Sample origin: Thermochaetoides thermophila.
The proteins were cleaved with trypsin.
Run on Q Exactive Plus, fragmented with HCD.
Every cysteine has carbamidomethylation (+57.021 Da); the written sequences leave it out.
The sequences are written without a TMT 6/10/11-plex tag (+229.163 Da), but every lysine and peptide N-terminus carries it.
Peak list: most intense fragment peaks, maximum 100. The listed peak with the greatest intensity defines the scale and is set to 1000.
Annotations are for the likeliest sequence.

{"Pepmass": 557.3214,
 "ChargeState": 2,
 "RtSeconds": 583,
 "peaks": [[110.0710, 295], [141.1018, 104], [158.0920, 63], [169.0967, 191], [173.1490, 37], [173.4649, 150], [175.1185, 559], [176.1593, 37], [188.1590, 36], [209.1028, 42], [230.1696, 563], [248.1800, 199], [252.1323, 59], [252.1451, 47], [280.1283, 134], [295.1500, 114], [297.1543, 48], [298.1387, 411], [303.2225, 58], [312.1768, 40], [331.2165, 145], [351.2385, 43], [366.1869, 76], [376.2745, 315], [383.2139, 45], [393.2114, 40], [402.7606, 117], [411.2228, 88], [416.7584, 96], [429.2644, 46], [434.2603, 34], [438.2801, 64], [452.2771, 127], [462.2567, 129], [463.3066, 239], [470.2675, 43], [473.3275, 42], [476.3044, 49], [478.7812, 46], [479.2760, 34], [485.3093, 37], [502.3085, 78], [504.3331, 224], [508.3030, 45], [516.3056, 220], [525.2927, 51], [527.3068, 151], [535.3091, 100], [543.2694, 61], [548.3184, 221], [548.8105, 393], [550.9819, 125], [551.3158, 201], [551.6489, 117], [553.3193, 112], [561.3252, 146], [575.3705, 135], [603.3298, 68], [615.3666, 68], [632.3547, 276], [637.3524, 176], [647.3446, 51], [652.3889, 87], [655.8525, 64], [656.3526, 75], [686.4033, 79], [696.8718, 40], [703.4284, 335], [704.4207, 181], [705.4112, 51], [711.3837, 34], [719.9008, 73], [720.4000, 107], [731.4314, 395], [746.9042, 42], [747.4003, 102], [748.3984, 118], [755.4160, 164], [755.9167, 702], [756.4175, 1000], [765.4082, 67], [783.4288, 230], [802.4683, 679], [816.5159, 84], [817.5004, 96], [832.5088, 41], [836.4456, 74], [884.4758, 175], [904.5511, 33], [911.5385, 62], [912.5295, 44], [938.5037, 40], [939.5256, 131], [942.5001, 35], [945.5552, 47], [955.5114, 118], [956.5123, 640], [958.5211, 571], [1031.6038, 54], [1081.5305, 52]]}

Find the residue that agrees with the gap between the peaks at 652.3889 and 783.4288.
The gap is 131.0399, which matches methionine (M), residue mass 131.0405.

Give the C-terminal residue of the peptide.
Arginine, i.e. R.

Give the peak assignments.
110.07 (imm(H)) | 158.09 (y1-NH3) | 175.12 (y1) | 230.17 (intact tag) | 295.15 (y2-NH3) | 303.22 (a1) | 312.18 (y2) | 331.22 (b1) | 366.19 (y3-NH3) | 383.21 (y3) | 434.26 (a2) | 462.26 (b2) | 470.27 (b7^2+) | 548.32 (prec-H2O^2+) | 548.81 (prec-NH3^2+) | 553.32 (y5) | 561.33 (b3) | 652.39 (y6) | 731.43 (b5) | 783.43 (y7) | 802.47 (b6) | 939.53 (b7)

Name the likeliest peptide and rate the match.
TMVAVAHR
Confidence: 99%

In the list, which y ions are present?
y1, y2, y3, y5, y6 and y7.

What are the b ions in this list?
b1, b2, b3, b5, b6 and b7.

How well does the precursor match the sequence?
The m/z calculates to 557.3236, so the error is -4.0 ppm.

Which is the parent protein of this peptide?
Uncharacterized protein (CTHT_0057800, G0SCM9, Chaetomium thermophilum), residues 1271 to 1278.